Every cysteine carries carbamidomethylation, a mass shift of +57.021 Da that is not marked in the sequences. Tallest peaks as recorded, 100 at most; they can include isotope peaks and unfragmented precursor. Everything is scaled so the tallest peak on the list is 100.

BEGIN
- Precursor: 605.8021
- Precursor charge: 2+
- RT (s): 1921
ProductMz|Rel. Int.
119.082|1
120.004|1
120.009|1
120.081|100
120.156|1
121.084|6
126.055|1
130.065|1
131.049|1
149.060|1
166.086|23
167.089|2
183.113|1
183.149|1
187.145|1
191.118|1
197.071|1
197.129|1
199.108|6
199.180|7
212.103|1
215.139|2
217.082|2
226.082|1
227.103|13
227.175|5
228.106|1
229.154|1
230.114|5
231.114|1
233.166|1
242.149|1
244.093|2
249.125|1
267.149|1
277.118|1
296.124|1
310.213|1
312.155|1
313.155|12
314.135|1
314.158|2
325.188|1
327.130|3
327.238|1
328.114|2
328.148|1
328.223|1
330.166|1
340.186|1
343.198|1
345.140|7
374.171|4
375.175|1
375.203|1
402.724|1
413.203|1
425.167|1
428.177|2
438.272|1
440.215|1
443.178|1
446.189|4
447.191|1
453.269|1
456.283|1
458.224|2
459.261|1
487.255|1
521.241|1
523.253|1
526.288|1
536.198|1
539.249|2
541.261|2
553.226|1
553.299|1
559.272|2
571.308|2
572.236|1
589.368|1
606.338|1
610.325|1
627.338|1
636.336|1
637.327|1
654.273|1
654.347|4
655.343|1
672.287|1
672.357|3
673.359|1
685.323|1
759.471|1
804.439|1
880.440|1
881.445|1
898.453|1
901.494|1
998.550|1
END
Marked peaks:
166.086  y1
313.155  y2
539.249  y4
227.175  b2
328.223  b3
456.283  b4
571.308  b5
672.357  b6
898.453  b8
521.241  y4-H2O
310.213  b3-H2O
438.272  b4-H2O
553.299  b5-H2O
654.347  b6-H2O
880.440  b8-H2O
199.180  a2
187.145  int LT-CO
197.129  int LT-H2O
199.108  int TP
212.103  int TQ-H2O
215.139  int LT
217.082  int DT
227.103  int PE
230.114  int TQ
244.093  int QD
249.125  int EF-CO
277.118  int EF
296.124  int DTP-H2O
314.135  int DTP
325.188  int LTQ-H2O
327.130  int TQD-H2O
328.148  int TPE
343.198  int LTQ
345.140  int TQD
374.171  int PEF
443.178  int DTPE
446.189  int TQDT
458.224  int LTQD
120.081  F immonium
121.084  F immonium 13C
167.089  y1 13C
228.106  int PE 13C
314.158  y2 13C
375.175  int PEF 13C
447.191  int TQDT 13C
673.359  b6 13C
881.445  b8-H2O 13C
Top hit: ILTQDTPEFF
Estimated confidence: very strong
Precursor mass error: -1.7 ppm | Share of listed intensity explained: 83% | Backbone bonds with an ion: 7 of 9 | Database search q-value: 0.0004 | Protein's organism: Homo sapiens | Specificity: one end was not made by the enzyme | Residues whose order the peaks leave open: P7-E8

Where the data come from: The sample was taken from Homo sapiens. Conditions of this sample: material: sputum. Digestion: trypsin. Recorded on Q Exactive HF.